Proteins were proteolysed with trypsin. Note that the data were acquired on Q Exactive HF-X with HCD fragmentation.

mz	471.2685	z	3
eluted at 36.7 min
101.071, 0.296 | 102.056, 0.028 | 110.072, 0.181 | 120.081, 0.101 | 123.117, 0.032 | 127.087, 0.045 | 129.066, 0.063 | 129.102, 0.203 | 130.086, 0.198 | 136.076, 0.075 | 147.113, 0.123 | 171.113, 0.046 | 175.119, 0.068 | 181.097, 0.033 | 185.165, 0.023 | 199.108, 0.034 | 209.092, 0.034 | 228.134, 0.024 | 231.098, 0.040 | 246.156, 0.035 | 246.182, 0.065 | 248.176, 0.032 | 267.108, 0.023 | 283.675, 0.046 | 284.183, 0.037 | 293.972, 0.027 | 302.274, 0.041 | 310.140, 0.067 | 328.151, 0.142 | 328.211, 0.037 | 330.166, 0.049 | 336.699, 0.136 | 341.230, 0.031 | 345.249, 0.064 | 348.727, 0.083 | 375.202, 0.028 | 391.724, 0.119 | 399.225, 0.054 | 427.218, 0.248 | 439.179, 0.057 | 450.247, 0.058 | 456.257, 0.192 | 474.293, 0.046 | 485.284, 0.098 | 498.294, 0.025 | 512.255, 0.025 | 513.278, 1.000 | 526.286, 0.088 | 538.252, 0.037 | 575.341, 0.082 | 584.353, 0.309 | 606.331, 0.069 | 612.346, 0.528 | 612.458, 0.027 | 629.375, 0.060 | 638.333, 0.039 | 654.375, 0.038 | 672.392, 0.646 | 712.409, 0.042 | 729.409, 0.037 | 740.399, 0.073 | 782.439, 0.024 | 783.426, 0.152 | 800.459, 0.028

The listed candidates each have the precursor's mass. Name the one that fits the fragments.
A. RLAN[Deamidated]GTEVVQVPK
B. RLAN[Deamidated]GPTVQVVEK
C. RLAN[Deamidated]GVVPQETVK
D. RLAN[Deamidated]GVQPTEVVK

Select D (RLAN[Deamidated]GVQPTEVVK).

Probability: 99%
Marked peaks:
* 513.278 = b5
* 672.392 = y6
* 612.346 = b6
* 584.353 = a6
* 101.071 = imm(Q)
* 427.218 = internal-PTEV
* 129.102 = y1-H2O
* 130.086 = y1-NH3
* 456.257 = b4
* 783.426 = y7-NH3
* 328.151 = internal-PTE
* 336.699 = y6^2
* 147.113 = y1
* 391.724 = y7-H2O^2
* 485.284 = a5
* 526.286 = internal-PTEVV
* 575.341 = y5
* 740.399 = b7
* 310.140 = internal-PTE-H2O
* 246.182 = y2
* 345.249 = y3
* 330.166 = internal-TEV
* 171.113 = internal-PT-CO
* 474.293 = y4
* 127.087 = b2-NH3^2
* 712.409 = a7
* 231.098 = internal-TE
* 654.375 = y6-H2O
* 199.108 = internal-PT
* 181.097 = internal-PT-H2O
* 341.230 = b3
* 800.459 = y7
* 102.056 = imm(E)
* 782.439 = y7-H2O
* 228.134 = internal-VQ